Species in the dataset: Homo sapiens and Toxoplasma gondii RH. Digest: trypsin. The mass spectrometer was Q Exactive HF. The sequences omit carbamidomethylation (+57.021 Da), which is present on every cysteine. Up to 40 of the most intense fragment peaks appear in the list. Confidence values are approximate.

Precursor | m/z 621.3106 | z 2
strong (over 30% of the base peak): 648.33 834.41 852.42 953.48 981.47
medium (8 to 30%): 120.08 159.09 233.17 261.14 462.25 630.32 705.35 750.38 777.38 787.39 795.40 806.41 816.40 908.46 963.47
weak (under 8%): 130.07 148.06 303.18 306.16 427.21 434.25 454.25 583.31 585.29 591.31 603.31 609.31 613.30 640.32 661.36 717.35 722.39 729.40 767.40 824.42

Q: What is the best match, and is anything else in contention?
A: GHGPLWWFIE
Confidence: high

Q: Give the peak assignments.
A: b7 at 834.41 | b8 at 981.47 | b6 at 648.33 | a8 at 953.48 | a7 at 806.41 | b7-H2O at 816.40 | b8-H2O at 963.47 | y2 at 261.14 | b5 at 462.25 | b6-H2O at 630.32 | immonium F at 120.08 | immonium W at 159.09 | int(GPLW) at 454.25 | y1 at 148.06 | a5 at 434.25 | int(PLWW) at 583.31

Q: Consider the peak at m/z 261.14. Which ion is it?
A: The ion observed at m/z 261.14 is y2. It represents the last 2 residues (IE), charge 1+.

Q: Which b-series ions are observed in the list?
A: b5, b6, b7 and b8.

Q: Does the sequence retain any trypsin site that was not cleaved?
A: None.